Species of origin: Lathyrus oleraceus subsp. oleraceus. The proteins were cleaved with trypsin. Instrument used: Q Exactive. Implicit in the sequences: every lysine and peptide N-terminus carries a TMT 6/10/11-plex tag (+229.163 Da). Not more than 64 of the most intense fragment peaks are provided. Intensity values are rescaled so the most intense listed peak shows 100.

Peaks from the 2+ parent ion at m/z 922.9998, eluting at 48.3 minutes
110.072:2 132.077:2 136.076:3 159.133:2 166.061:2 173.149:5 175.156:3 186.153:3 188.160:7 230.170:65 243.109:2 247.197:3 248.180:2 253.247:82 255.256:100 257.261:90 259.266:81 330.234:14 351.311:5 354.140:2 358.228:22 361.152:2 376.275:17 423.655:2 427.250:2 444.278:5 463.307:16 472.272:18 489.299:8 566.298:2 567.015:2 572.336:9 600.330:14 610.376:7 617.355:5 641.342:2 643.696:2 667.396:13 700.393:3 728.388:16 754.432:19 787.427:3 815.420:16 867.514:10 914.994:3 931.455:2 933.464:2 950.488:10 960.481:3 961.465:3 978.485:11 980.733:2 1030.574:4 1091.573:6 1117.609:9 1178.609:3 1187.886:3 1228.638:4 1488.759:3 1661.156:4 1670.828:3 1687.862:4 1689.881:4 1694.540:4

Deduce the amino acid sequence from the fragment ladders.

Precursor (2+) at m/z 922.9998: neutral mass 1843.985 Da.

The y series is read from the C-terminus and starts from water plus a proton (19.018):
y1 376.275: +357.257 = K(+229.16)
y2 463.307: +87.032 = S
y3 610.376: +147.069 = F
y4 667.396: +57.020 = G
y5 754.432: +87.036 = S
y6 867.514: +113.082 = L/I
y7 1030.574: +163.060 = Y
y8 1117.609: +87.035 = S
How far from the last y ion to MH+? 727.38 = a gap, left open

In the b series, reading runs from the N-terminus and begins at a proton (1.007):
b1 358.228: +357.221 = Q with the terminal +229.16
b2 472.272: +114.044 = N
b3 600.330: +128.058 = Q
b4 728.388: +128.058 = Q
b5 815.420: +87.032 = S
b6 978.485: +163.065 = Y
b7 1091.573: +113.088 = L/I
b8 1178.609: +87.036 = S

Matched peptide: QNQQSYLSGFSK. Calculated mass: 1843.983 Da. The masses do not tell L from I, so that choice is not read from the ladders.

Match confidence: confident
Peak annotations:
| m/z | ion |
|---|---|
| 136.08 | immonium Y |
| 230.17 | whole tag |
| 330.23 | a1 |
| 358.23 | b1 |
| 376.28 | y1 |
| 444.28 | a2 |
| 463.31 | y2 |
| 472.27 | b2 |
| 572.34 | a3 |
| 600.33 | b3 |
| 610.38 | y3 |
| 667.40 | y4 |
| 700.39 | a4 |
| 728.39 | b4 |
| 754.43 | y5 |
| 787.43 | a5 |
| 815.42 | b5 |
| 867.51 | y6 |
| 950.49 | a6 |
| 960.48 | b6-18 |
| 961.47 | b6-17 |
| 978.49 | b6 |
| 1030.57 | y7 |
| 1091.57 | b7 |
| 1117.61 | y8 |
| 1178.61 | b8 |
| 1228.64 | y9-17 |